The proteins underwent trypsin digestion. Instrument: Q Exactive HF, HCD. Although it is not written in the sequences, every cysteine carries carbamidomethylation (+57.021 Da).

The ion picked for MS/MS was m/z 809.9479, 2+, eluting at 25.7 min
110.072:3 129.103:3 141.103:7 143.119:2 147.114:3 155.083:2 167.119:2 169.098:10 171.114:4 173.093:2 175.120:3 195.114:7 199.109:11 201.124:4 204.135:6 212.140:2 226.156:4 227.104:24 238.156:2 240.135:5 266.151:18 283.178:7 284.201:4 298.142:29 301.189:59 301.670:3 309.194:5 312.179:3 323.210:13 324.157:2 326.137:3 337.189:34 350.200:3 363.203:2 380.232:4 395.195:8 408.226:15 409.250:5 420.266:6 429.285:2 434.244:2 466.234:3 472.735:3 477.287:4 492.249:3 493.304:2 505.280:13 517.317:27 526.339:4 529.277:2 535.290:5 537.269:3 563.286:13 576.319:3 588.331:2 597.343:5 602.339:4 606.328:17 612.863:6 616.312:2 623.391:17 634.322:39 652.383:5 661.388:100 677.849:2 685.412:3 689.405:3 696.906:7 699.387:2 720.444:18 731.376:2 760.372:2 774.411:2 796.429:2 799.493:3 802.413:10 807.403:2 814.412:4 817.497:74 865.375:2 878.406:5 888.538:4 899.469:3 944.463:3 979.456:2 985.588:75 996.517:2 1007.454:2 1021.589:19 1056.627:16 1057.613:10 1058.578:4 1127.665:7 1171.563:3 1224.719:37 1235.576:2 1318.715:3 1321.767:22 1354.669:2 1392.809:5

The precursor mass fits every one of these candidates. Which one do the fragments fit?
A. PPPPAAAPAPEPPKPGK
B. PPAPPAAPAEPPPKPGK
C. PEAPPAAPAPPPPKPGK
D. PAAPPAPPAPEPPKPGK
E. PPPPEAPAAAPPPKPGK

It is C, PEAPPAAPAPPPPKPGK.

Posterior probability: 99%
Peak identities:
147.114: y(1)
204.135: y(2)
301.189: y(3)
429.285: y(4)
526.339: y(5)
623.391: y(6)
720.444: y(7)
817.497: y(8)
409.250: y(8)++
888.538: y(9)
985.588: y(10)
1056.627: y(11)
1127.665: y(12)
1224.719: y(13)
612.863: y(13)++
1321.767: y(14)
661.388: y(14)++
1392.809: y(15)
696.906: y(15)++
227.104: b(2)
298.142: b(3)
395.195: b(4)
492.249: b(5)
563.286: b(6)
634.322: b(7)
731.376: b(8)
802.413: b(9)
899.469: b(10)
996.517: b(11)
1318.715: b(14)
129.103: y(1)-H2O
283.178: y(3)-H2O
616.312: b(7)-H2O
699.387: b(15)-H2O++
199.109: a(2)
535.290: a(6)
606.328: a(7)
141.103: int. AP-CO
155.083: int. PG
167.119: int. PP-CO
169.098: int. AP
195.114: int. PP
226.156: int. PK
240.135: int. PAA
266.151: int. APP
323.210: int. PPK
337.189: int. APPA
363.203: int. PAPP
380.232: int. PKPG
408.226: int. PAAPA
420.266: int. PPPK
434.244: int. PPAAP
477.287: int. PPKPG
505.280: int. PPAAPA
517.317: int. PPPPK